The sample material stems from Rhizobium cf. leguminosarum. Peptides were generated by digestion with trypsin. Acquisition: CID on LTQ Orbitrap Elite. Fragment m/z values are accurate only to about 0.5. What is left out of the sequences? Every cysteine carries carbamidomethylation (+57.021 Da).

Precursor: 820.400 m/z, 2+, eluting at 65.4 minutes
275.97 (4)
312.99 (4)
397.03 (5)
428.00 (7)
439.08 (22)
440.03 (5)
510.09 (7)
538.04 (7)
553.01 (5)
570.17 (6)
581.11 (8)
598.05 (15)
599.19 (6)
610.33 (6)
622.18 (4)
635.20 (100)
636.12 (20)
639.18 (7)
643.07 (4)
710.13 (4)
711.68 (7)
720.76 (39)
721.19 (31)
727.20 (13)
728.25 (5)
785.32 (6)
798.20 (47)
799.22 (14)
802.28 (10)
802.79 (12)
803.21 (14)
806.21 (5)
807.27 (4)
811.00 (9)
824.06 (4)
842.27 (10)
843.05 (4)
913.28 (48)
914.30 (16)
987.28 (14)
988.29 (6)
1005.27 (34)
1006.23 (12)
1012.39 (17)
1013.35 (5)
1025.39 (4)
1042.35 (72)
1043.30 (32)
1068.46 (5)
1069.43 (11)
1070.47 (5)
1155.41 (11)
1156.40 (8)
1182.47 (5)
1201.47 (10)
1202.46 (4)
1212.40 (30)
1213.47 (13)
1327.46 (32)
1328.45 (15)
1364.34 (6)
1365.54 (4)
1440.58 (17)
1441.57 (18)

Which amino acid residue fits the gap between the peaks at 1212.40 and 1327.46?
Peak-to-peak difference 115.06; matches aspartate (D), residue mass 115.03.

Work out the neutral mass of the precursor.
It is 1638.785 Da, since (m/z − 1.00728) × 2 gives that value.

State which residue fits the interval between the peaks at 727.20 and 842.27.
Peak-to-peak difference 115.07; matches aspartate (D), residue mass 115.03.

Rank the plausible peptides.
AQLDGLEDYPVYTR (confident)

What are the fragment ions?
y5+ 635.20
y8+ 1042.35
y7+ 913.28
y6+ 798.20
y12++ 720.76
b9+ 1005.27
y11+ 1327.46
y8+ isotope 1043.30
y10+ 1212.40
y3+ 439.08
y5+ isotope 636.12
y12+ isotope 1441.57
y12+ 1440.58
y7+ isotope 914.30
y11+ isotope 1328.45
b6+ 598.05
y6+ isotope 799.22
b9-H2O+ 987.28
b7+ 727.20
y10+ isotope 1213.47
b9+ isotope 1006.23
y9+ 1155.41
b11+ 1201.47
b8+ 842.27
y9+ isotope 1156.40
b6-NH3+ 581.11
b4+ 428.00
y4+ 538.04
y12-H2O++ 711.68
b12+ 1364.34
b6+ isotope 599.19
a6+ 570.17
b7+ isotope 728.25
y3+ isotope 440.03
y8-NH3+ 1025.39
b11+ isotope 1202.46
b7-NH3+ 710.13
b3+ 312.99
y2+ 275.97
b12+ isotope 1365.54